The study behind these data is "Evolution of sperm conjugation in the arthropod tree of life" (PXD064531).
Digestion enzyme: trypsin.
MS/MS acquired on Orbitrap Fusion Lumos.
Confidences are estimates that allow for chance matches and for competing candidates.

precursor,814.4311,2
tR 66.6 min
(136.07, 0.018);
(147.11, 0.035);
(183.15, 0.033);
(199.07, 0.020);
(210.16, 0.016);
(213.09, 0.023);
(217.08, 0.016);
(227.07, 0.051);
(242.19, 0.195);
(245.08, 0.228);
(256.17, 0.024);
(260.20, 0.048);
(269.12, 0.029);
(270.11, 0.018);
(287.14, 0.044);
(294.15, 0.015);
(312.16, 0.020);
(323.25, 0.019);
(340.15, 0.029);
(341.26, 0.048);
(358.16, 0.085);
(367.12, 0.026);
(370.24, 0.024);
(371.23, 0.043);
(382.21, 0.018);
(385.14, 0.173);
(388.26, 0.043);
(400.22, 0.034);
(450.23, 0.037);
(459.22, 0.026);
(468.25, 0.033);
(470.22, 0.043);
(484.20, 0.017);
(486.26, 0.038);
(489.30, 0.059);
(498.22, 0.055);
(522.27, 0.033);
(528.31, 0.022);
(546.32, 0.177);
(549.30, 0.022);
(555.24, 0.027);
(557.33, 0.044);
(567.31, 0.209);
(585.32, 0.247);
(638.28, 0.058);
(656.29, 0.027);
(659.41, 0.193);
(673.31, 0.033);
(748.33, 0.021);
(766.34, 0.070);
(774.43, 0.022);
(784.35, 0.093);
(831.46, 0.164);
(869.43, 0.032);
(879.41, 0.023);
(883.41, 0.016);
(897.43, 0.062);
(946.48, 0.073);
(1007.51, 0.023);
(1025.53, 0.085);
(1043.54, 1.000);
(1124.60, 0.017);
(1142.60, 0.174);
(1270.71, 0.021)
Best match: EDLKVPDGDIGTQLK
How sure: 99%
Other candidates: none found
Calculated monoisotopic mass: 1626.8465 Da | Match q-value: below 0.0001 | Protein match: Eukaryotic translation initiation factor 5A (g.17270, A0A1B6GK56) | Location: 113-127 | Measured neutral mass: 1626.848 Da
Ions assigned: 147.11 is y1, 213.09 is PD internal, 217.08 is a2, 227.07 is b2-18, 242.19 is y2-18, 245.08 is b2, 260.20 is y2, 269.12 is GTQ-18 internal, 270.11 is PDG internal, 287.14 is GTQ internal, 312.16 is VPD internal, 340.15 is b3-18, 341.26 is LKV internal, 358.16 is b3, 370.24 is y3-18, 371.23 is y3-17, 385.14 is PDGD internal, 388.26 is y3, 400.22 is IGTQ internal, 468.25 is b4-18, 486.26 is b4, 489.30 is y4, 498.22 is PDGDI internal, 522.27 is y10^2+, 528.31 is y5-18, 546.32 is y5, 555.24 is PDGDIG internal, 557.33 is a5, 567.31 is b5-18, 585.32 is b5, 659.41 is y6, 774.43 is y7, 831.46 is y8, 946.48 is y9, 1025.53 is y10-18, 1043.54 is y10, 1124.60 is y11-18, 1142.60 is y11